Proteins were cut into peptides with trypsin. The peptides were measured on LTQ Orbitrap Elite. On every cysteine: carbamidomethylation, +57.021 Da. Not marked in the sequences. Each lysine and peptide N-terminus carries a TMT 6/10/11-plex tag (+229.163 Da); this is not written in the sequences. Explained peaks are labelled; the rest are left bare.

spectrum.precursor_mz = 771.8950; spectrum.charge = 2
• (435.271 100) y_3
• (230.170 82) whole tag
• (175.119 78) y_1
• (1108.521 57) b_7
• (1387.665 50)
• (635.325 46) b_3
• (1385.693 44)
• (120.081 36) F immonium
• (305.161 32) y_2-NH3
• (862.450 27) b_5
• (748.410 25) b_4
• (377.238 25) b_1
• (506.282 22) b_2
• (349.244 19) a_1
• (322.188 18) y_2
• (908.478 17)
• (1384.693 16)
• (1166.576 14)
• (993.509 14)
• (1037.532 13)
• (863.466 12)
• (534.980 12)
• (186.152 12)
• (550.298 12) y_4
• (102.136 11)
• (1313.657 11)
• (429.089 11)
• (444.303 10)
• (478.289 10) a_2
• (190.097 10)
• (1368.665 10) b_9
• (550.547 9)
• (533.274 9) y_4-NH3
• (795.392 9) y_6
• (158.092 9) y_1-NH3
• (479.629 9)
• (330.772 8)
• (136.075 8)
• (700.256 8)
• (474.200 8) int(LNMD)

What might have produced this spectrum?
FEELNMDLFR (prob. 0.99)